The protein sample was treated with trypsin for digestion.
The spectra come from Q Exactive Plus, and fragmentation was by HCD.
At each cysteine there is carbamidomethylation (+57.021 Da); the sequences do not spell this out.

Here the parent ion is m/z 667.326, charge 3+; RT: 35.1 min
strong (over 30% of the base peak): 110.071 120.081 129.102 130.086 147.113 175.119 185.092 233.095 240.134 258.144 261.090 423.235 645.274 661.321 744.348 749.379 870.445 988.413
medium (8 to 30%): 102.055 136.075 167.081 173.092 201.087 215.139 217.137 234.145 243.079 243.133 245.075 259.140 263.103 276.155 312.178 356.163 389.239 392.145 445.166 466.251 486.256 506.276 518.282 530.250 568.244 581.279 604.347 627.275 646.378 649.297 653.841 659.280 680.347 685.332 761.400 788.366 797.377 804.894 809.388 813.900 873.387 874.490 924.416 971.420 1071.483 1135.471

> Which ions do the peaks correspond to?
* 147.113 = y1+
* 276.155 = y2+
* 389.239 = y3+
* 518.282 = y4+
* 646.378 = y5+
* 761.400 = y6+
* 874.490 = y7+
* 506.276 = y8++
* 685.332 = y11++
* 749.379 = y12++
* 813.900 = y13++
* 870.445 = y14++
* 261.090 = b2+
* 129.102 = y1-H2O+
* 130.086 = y1-NH3+
* 258.144 = y2-H2O+
* 804.894 = y13-H2O++
* 243.079 = b2-H2O+
* 356.163 = b3-H2O+
* 971.420 = b8-H2O+
* 102.055 = a1+
* 233.095 = a2+
* 661.321 = parent-H2O+++
* 486.256 = internal IEKD
* 110.071 = immonium H

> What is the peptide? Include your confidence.
  EMIEKDQDHLDKEIEK | 99%
Further peaks fit a co-eluting peptide: EAFDEVDM(ox)AHR [z=2] - y1+ 175.119, b2+ 201.087, y2+ 312.178, y4+ 530.250, y5+ 645.274, y6+ 744.348, y7+ 873.387, y8+ 988.413